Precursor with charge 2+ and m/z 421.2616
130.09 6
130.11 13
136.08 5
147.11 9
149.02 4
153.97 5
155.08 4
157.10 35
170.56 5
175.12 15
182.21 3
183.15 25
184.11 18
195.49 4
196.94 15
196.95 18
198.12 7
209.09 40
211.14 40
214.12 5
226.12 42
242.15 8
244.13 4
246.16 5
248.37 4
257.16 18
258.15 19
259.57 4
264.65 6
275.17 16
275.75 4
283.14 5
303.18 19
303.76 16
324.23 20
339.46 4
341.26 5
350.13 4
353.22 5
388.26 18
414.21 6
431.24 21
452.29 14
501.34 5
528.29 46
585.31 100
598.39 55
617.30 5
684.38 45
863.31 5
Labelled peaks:
147.11 y1
275.17 y2
388.26 y3
501.34 y4
598.39 y5
244.13 b2
130.09 y1-17
257.16 y2-18
258.15 y2-17
226.12 b2-18
324.23 int(PLL)
452.29 int(PLLQ)
Assignment: DKPLLQK, probability 0.98
Modifications: none | Chemical formula: C38H68N10O11 | Precursor mass error: +2.1 ppm | Intensity explained: 28% | Bonds covered: 5 of 6 | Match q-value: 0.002 | Source protein: Albumin (ALB, P35747) | Protein positions: 303-309 | Order not shown by the fragments: D1-K2

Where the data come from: Organism(s): Equus caballus. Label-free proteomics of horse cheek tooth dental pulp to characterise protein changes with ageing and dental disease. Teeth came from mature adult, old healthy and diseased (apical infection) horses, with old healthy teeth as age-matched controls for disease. Recorded for this sample: material: dental pulp of cheek tooth; extract: guanidine hydrochloride extract. Protease: trypsin. Instrument: Q Exactive HF.